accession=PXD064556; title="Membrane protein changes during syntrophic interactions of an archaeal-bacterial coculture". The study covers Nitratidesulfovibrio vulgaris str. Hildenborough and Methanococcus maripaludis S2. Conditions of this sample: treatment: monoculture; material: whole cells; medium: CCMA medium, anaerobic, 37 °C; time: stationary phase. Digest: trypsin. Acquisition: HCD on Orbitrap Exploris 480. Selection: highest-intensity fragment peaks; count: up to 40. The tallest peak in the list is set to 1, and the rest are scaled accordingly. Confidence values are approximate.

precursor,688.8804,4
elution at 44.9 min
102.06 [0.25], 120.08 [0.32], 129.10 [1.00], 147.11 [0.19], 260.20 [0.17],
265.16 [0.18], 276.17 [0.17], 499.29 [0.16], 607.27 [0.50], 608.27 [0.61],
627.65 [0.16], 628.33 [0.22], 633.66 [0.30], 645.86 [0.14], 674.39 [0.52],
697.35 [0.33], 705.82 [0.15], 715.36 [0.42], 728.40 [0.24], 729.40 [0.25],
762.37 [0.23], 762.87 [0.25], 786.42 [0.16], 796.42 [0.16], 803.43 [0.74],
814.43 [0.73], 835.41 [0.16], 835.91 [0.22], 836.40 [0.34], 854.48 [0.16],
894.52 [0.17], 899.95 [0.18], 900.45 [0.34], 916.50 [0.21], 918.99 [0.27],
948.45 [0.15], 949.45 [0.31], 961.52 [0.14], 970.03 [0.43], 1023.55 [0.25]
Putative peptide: KAEGIESVPANLKAALDELENNSVLK
Reliability: fairly confident
Other candidates: -
PTMs: none | Elemental formula: C119H202N32O42 | Theoretical neutral mass: 2751.4654 Da | Precursor mass error: +9.8 ppm | Intensity explained: 52% | Cleavages seen: 10 of 25 | Protein match: Glutamine synthetase (glnA, O59648) | Position in protein: 384-409
Fragment annotation: 102.06: immonium E; 129.10: y1-H2O+; 147.11: y1+; 260.20: y2+; 499.29: b5+; 628.33: b6+; 674.39: y6+; 697.35: b7-H2O+; 715.36: b7+; 796.42: b8-H2O+; 803.43: y7+; 814.43: b8+; 854.48: b17++; 916.50: y8+; 918.99: b18++; 961.52: y18-NH3++; 970.03: y18++